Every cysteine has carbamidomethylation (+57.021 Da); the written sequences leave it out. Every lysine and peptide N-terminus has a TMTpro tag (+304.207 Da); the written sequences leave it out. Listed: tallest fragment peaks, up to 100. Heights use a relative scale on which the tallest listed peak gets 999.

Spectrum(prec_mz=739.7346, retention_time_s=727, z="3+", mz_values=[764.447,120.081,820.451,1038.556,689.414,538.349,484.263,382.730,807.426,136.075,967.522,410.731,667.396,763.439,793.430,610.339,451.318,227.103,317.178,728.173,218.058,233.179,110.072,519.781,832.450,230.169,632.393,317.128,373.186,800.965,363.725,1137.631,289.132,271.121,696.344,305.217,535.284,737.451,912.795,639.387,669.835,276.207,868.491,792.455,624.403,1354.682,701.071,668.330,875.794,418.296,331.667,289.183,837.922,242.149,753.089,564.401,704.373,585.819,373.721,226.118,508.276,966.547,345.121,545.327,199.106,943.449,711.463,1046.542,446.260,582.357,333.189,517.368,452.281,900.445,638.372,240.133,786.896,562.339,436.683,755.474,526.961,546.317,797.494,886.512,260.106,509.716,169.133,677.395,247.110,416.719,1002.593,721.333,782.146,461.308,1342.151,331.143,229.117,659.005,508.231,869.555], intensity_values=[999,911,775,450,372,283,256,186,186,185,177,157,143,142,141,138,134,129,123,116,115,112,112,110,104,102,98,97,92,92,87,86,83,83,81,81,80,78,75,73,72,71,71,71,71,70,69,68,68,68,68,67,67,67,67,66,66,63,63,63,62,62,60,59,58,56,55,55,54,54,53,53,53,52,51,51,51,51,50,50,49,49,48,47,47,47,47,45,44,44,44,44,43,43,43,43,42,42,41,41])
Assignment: IVDGMFAVCGVPESK
Conf.: almost certain
Modified residues: only the fixed ones
Error: -0.5 ppm
Explained intensity: 49%
Protein: Histidine--tRNA ligase, mitochondrial (HARS2, P49590)
Species: Homo sapiens
Neutral mass: 2216.182 Da
Marked peaks: {"immonium F": 120.081, "internal-PE-CO": 199.106, "internal-CG": 218.058, "internal-PE": 227.103, "internal-VC": 260.106, "internal-VCG": 317.128, "internal-AVC": 331.143, "y_4-H2O++": 373.721, "y_4++": 382.730, "b_1": 418.296, "y_1": 451.318, "b_2": 517.368, "y_2": 538.349, "b_3": 632.393, "y_3": 667.396, "b_4": 689.414, "y_4": 764.447, "a_5": 792.455, "b_5": 820.451, "y_14++": 900.445, "b_6": 967.522, "b_7": 1038.556, "b_8": 1137.631, "b_10": 1354.682}

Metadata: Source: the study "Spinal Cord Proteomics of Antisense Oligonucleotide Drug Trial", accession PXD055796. Derived from Homo sapiens. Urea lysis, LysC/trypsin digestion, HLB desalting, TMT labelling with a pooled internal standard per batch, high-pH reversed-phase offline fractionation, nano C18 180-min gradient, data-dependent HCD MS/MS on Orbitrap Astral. The sample: run type: fraction series; material: spinal cord tissue; extract: high-pH reversed-phase peptide fraction; fraction: 06. Proteins were subjected to digestion with trypsin. Fragmentation was carried out by HCD, with Orbitrap Astral as the instrument.